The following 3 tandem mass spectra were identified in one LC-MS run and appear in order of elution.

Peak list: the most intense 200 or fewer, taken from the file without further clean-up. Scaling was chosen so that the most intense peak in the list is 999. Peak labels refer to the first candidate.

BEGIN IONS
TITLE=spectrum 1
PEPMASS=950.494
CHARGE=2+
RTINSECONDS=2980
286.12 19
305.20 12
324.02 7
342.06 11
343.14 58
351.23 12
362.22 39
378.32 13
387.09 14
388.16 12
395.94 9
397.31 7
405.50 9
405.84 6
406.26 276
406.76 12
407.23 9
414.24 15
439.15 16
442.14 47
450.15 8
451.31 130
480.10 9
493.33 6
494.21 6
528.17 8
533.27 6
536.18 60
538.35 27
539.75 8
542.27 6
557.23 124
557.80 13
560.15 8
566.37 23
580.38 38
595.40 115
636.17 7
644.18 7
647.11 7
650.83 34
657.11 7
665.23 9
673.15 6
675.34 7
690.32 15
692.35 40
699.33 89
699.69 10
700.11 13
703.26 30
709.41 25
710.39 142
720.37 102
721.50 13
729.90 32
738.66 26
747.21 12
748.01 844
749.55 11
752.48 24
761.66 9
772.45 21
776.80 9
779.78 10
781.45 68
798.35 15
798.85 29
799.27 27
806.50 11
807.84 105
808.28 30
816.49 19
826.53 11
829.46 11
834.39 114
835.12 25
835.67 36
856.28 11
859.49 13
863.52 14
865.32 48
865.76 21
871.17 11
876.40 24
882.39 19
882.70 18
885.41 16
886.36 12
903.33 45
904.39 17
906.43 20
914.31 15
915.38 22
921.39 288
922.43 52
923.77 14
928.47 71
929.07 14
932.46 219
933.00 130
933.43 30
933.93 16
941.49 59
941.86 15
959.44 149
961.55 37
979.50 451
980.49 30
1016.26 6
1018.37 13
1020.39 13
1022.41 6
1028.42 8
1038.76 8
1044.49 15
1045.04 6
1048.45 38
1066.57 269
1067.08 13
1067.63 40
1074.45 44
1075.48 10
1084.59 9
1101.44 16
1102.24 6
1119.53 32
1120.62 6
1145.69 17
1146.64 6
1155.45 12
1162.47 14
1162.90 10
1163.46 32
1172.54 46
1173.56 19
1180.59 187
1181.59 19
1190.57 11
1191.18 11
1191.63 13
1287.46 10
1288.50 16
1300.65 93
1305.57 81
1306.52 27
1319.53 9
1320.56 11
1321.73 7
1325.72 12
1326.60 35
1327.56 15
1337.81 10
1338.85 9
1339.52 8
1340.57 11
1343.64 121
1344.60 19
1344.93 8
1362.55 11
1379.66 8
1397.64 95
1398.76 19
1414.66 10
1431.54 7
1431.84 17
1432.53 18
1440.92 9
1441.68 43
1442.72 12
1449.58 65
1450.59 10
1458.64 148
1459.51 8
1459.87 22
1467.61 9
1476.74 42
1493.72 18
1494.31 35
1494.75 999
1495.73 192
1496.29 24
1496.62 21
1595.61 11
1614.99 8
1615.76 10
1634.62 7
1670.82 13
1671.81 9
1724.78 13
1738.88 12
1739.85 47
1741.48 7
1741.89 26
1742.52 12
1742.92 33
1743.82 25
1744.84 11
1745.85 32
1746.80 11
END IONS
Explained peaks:
* 451.31 = y(1)
* 580.38 = y(2)
* 709.41 = y(3)
* 959.44 = y(5)
* 1074.45 = y(6)
* 1300.65 = y(8)
* 650.83 = y(8) 2+
* 1397.64 = y(9)
* 699.33 = y(9) 2+
* 1494.75 = y(10)
* 748.01 = y(10) 2+
* 406.26 = b(1)
* 1449.58 = b(10)
* 692.35 = y(3)-NH3
* 1476.74 = y(10)-H2O
* 1075.48 = y(6) isotope
* 1398.76 = y(9) isotope
* 1450.59 = b(10) isotope
* 1495.73 = y(10) isotope
Top candidate: [+304.2071]-TPPPEDSYEEK[+304.2071] (99%)
Molecular formula: C72[13C]14H132N14[15N]4O29
Matched intensity: 37%
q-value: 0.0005
Protein match: DNA topoisomerase (ATP-hydrolyzing) (KY5_5972c, A0A291QGQ2)
Organism: Streptomyces formicae
Measured neutral mass: 1898.973 Da

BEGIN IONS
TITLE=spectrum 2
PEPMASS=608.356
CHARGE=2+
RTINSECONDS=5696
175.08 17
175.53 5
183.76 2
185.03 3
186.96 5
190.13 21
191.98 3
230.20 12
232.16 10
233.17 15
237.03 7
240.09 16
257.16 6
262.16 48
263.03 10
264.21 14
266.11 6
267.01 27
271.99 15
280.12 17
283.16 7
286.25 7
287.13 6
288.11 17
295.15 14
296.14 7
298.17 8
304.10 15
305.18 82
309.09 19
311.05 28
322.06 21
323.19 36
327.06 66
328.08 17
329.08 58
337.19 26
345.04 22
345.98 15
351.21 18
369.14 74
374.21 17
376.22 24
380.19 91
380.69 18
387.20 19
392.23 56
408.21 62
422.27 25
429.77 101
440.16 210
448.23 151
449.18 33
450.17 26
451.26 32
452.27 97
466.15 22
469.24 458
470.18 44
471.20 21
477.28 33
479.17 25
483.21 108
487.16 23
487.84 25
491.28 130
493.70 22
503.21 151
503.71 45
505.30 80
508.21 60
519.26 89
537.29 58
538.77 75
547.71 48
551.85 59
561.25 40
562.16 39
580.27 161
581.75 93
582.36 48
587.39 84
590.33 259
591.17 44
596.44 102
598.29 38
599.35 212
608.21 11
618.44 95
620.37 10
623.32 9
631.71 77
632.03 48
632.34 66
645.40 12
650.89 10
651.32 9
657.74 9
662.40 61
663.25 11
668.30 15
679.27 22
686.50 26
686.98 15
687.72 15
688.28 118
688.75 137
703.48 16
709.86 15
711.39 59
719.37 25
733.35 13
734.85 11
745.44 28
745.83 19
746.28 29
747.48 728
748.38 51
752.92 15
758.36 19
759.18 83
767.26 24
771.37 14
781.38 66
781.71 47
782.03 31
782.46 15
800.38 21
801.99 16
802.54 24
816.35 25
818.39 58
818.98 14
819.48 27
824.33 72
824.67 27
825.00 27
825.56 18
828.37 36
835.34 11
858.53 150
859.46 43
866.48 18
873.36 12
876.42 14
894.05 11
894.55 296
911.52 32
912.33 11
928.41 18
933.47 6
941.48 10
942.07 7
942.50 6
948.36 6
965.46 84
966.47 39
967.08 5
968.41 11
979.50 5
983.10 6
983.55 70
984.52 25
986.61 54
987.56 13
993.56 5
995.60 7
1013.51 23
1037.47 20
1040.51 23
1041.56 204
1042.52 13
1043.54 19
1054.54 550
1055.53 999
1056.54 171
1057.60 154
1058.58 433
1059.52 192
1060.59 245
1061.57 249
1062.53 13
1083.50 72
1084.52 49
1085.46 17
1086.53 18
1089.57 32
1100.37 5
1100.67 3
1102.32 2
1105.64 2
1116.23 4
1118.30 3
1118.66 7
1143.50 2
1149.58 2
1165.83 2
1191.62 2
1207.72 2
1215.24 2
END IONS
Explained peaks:
* 322.06 = y(2)
* 469.24 = y(3)
* 598.29 = y(4)
* 711.39 = y(5)
* 392.23 = b(1)
* 505.30 = b(2)
* 618.44 = b(3)
* 747.48 = b(4)
* 894.55 = b(5)
* 1041.56 = b(6)
* 305.18 = y(2)-NH3
* 451.26 = y(3)-H2O
* 452.27 = y(3)-NH3
* 580.27 = y(4)-H2O
* 477.28 = a(2)
* 590.33 = a(3)
* 599.35 = precursor-H2O 2+
* 470.18 = y(3) isotope
* 748.38 = b(4) isotope
* 1042.52 = b(6) isotope
Top candidate: [+304.2071]-SILEFFR (99%)
Molecular formula: C52[13C]7H91N11[15N]2O14
Matched intensity: 26%
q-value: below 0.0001
Protein match: Beta-ketoadipate enol-lactone hydrolase (KY5_0652c, A0A291Q1Q5)
Organism: Streptomyces formicae
Measured neutral mass: 1214.697 Da

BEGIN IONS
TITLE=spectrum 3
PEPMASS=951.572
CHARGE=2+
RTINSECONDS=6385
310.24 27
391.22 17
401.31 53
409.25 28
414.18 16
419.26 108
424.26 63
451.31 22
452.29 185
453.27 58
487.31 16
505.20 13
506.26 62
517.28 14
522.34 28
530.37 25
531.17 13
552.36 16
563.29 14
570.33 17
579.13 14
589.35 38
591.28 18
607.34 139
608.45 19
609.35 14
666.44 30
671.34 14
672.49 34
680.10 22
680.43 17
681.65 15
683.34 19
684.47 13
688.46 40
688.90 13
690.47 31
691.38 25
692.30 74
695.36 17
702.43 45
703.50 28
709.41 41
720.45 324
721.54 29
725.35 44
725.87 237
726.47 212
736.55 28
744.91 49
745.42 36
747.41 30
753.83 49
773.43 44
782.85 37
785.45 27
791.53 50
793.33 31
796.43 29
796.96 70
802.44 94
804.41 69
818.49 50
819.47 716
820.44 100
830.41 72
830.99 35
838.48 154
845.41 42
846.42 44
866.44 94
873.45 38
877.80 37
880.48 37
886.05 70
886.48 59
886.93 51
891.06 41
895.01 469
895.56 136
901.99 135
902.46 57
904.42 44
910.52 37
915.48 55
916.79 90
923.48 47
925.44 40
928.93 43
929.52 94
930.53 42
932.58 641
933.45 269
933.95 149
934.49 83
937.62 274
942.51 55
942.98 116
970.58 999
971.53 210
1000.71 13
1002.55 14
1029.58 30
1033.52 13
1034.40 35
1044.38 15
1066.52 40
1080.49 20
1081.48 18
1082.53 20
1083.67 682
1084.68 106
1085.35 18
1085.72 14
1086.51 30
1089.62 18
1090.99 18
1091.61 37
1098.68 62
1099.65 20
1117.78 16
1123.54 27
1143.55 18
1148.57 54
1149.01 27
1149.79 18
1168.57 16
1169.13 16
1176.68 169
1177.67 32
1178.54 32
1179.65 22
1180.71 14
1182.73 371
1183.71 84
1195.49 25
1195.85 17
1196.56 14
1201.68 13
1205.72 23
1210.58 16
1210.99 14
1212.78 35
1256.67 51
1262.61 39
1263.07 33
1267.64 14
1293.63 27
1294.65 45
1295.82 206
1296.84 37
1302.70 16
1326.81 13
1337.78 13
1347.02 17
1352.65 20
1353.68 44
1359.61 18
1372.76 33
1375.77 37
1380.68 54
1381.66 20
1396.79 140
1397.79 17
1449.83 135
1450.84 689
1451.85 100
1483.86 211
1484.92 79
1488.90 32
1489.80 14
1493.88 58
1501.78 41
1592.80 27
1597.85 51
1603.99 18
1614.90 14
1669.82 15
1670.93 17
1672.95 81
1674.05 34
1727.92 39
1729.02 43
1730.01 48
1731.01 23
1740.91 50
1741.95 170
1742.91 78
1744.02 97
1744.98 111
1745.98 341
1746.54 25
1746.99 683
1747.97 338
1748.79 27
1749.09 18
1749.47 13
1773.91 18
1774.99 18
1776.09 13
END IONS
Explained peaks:
* 401.31 = y(3)
* 530.37 = y(4)
* 726.47 = y(6)
* 873.45 = y(7)
* 970.58 = y(8)
* 1083.67 = y(9)
* 1182.73 = y(10)
* 1295.82 = y(11)
* 1396.79 = y(12)
* 1483.86 = y(13)
* 419.26 = b(1)
* 506.26 = b(2)
* 607.34 = b(3)
* 720.45 = b(4)
* 819.47 = b(5)
* 932.58 = b(6)
* 1029.58 = b(7)
* 1176.68 = b(8)
* 1372.76 = b(10)
* 1501.78 = b(11)
* 709.41 = y(6)-NH3
* 589.35 = b(3)-H2O
* 702.43 = b(4)-H2O
* 802.44 = b(5)-NH3
* 915.48 = b(6)-NH3
* 1256.67 = b(9)-NH3
* 1597.85 = b(12)-NH3
* 791.53 = a(5)
* 608.45 = b(3) isotope
* 721.54 = b(4) isotope
* 820.44 = b(5) isotope
* 933.45 = b(6) isotope
* 971.53 = y(8) isotope
* 1084.68 = y(9) isotope
* 1177.67 = b(8) isotope
* 1183.71 = y(10) isotope
* 1296.84 = y(11) isotope
* 1397.79 = y(12) isotope
Top candidate: [+304.2071]-NSTLVLPFPVELLR (99%)
Molecular formula: C83[13C]7H149N19[15N]2O23
Matched intensity: 42%
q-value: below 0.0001
Measured neutral mass: 1901.129 Da

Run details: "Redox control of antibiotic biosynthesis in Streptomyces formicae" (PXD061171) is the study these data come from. Species: Streptomyces formicae. Conditions of this sample: material: whole-cell biomass; medium: SFM agar; time: 5 days growth. Enzyme: trypsin. The peptide ions were fragmented by CID; the mass spectrometer was Orbitrap Eclipse. Low-resolution MS/MS; allow 0.5 m/z on fragment masses.